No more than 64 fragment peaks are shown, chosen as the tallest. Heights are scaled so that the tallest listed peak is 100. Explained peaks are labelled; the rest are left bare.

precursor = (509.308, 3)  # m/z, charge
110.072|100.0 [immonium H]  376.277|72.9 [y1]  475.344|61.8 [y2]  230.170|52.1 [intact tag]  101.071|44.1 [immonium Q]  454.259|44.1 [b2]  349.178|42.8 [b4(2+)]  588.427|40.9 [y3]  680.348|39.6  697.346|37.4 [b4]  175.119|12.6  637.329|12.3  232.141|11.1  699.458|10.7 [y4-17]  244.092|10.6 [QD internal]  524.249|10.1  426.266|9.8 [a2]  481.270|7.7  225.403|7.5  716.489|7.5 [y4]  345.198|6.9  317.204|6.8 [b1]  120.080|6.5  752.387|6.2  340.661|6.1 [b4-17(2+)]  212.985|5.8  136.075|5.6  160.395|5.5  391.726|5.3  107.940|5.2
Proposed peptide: [TMT6plex]-SHQDLQLVK[TMT6plex] - 0.99
Mods: a TMT 6/10/11-plex tag on the N-terminus and a TMT 6/10/11-plex tag on K9
Formula: C62[13C]8H118N16[15N]2O19
Calculated mass: 1524.9030 Da
Explained intensity: 79%
Backbone bonds with an ion: 7 of 8
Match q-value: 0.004
Peptide ends: one end was not made by the enzyme
Order not fixed by the main ion series: Q3-D4

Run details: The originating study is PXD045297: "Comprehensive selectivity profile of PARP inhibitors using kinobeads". The sample was obtained from Homo sapiens. The proteins underwent trypsin digestion.